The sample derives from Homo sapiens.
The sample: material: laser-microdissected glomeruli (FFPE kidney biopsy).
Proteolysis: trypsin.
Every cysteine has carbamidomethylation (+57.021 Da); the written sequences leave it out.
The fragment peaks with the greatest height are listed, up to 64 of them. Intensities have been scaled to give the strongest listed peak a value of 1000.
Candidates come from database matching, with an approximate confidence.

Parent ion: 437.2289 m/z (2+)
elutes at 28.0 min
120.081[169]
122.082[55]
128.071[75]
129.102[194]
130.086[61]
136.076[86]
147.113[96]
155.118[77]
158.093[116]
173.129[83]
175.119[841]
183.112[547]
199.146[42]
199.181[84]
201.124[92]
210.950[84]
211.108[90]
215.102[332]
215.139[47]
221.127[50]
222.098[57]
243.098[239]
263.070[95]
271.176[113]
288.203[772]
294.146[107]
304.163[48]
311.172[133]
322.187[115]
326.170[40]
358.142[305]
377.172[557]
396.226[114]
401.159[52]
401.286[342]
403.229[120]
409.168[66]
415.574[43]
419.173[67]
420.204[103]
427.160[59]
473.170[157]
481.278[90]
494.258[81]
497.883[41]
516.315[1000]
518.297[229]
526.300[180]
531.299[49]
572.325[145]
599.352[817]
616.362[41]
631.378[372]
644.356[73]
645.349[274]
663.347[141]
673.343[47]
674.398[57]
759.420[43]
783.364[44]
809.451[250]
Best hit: MEPDIIR (prob. 75%) or other (prob. 25%)
Fragment matches:
158.093,y1-17
175.119,y1
271.176,y2-17
288.203,y2
326.170,internal PDI
358.142,b3
401.286,y3
473.170,b4
516.315,y4